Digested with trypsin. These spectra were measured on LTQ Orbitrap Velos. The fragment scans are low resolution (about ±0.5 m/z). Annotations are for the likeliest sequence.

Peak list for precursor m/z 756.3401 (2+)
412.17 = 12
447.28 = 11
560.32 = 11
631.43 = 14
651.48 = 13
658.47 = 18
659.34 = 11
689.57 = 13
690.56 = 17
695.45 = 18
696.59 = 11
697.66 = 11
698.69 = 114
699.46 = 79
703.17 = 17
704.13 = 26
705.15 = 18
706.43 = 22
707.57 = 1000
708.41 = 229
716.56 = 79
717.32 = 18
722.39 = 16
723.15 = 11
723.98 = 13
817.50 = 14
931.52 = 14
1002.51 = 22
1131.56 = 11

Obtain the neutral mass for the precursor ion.
By the relation M = (m/z − 1.00728) × 2, M is 1510.666 Da.

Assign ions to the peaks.
412.17 (b4-H3PO4), 447.28 (y4), 560.32 (y5), 707.57 (precursor-H3PO4++), 1002.51 (y9)

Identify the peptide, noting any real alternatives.
1. RGS[Phospho]EANWALANSR, very strong, 99%

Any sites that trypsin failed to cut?
Count: 1. Location: after R1.

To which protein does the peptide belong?
AT3g15450/MJK13_11 (MJK13.11, Q9LE80), residues 241 to 253 (other genes whose proteins hold it: 1).